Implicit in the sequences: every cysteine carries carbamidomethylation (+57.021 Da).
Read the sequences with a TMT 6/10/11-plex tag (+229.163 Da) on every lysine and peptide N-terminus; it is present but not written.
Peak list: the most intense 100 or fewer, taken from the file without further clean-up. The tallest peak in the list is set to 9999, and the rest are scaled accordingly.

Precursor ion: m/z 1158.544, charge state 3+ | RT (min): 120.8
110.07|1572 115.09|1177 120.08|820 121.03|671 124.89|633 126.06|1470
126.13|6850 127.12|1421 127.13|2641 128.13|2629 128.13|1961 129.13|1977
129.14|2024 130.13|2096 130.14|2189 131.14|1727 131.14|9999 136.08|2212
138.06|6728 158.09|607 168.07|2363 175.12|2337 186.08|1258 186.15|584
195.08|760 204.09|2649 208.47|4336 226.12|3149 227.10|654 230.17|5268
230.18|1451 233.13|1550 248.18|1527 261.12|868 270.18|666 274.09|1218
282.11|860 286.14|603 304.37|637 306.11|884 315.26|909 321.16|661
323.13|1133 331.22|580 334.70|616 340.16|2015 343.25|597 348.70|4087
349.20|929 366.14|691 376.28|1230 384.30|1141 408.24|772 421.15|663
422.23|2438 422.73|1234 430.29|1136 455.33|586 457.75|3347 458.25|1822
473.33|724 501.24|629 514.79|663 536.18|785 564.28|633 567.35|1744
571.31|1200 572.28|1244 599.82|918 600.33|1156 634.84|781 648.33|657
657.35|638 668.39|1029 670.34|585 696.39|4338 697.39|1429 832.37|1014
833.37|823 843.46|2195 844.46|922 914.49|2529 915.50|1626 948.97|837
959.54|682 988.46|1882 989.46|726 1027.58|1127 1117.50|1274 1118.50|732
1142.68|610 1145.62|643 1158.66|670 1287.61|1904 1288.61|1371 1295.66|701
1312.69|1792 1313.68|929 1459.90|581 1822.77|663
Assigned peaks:
| m/z | ion |
|---|---|
| 131.14 | reporter ion |
| 126.13 | reporter ion |
| 230.17 | cleaved tag |
| 696.39 | b4 |
| 348.70 | b4^2+ |
| 457.75 | b6^2+ |
| 226.12 | internal-PQ |
| 127.13 | reporter ion |
| 128.13 | reporter ion |
| 914.49 | b6 |
| 422.23 | b5^2+ |
| 175.12 | y1 |
| 136.08 | immonium Y |
| 843.46 | b5 |
| 130.14 | reporter ion |
| 130.13 | reporter ion |
| 129.14 | reporter ion |
| 340.16 | internal-NPQ |
| 129.13 | reporter ion |
| 128.13 | reporter ion |
| 1287.61 | y11 |
| 988.46 | y8 |
| 458.25 | b6^2+ M+1 |
| 1312.69 | b10 |
| 567.35 | b3 |
| 131.14 | reporter ion |
| 915.50 | b6 M+1 |
| 110.07 | immonium H |
| 233.13 | internal-PY-28 |
| 697.39 | b4 M+1 |
| 127.12 | reporter ion |
| 1288.61 | y11 M+1 |
| 1117.50 | y9 |
| 572.28 | y4 |
| 422.73 | b5^2+ M+1 |
| 571.31 | b8^2+ |
| 600.33 | b9^2+ M+1 |
| 430.29 | b2 |
| 1027.58 | b7 |
| 668.39 | a4 |
| 832.37 | y6 |
| 349.20 | b4^2+ M+1 |
| 1313.68 | b10 M+1 |
| 844.46 | b5 M+1 |
| 599.82 | b9^2+ |
| 315.26 | a1 |
| 261.12 | internal-PY |
| 833.37 | y6 M+1 |
| 120.08 | immonium F |
| 536.18 | internal-PYCD |
| 1118.50 | y9 M+1 |
| 989.46 | y8 M+1 |
| 1295.66 | b10-17 |
| 421.15 | internal-PYC |
| 1822.77 | y15 |
| 321.16 | y2-17 |
| 648.33 | b10-17^2+ |
| 501.24 | y3 |
| 158.09 | y1-17 |
| 286.14 | internal-DGI |
| 343.25 | b1 |
Ranked matches:
- ISHEFALNGNPQNPYCDGIEGVMEAYYR, 0.99
Mods: only the fixed ones | Elemental formula: C150[13C]4H226N39[15N]O48S2 | Theoretical neutral mass: 3472.6019 Da | Share of listed intensity explained: 71% | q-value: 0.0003 | Taxon: Homo sapiens | Stretches of unproven order: P11-N13, P14-D17, G18-I19, G21-V22, M23-E24

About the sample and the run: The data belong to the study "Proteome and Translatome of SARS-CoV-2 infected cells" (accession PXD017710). Origin (species): Homo sapiens. Sample conditions: run type: fraction series; material: cells; fraction: 4. Digestion of the proteins employed trypsin. The peptide ions were fragmented by HCD; the mass spectrometer was Q Exactive HF.